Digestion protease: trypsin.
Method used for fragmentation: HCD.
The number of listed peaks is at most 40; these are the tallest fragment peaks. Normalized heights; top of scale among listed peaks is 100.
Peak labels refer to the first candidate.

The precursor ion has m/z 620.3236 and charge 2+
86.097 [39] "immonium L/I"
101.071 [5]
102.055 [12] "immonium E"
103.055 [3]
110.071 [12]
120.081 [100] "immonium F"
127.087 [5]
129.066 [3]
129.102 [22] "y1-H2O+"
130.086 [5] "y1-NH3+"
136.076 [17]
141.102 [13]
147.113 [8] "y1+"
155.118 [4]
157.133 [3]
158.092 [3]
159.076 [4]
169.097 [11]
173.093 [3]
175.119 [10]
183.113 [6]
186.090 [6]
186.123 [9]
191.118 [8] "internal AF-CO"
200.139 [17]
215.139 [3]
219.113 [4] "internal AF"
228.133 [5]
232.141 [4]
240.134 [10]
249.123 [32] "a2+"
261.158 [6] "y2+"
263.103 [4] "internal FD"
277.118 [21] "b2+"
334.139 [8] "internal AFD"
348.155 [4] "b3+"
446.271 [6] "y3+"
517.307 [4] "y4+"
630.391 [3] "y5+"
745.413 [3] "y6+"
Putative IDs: {"FEAFDLAK(cam)NK": "90%"}
Mods: carbamidomethylation on K8
Elemental formula: C57H86N14O17
Mass error: +2.5 ppm
Matched intensity: 65%
Cleavages seen: 8 of 9
Order not fixed by the main ion series: F1-E2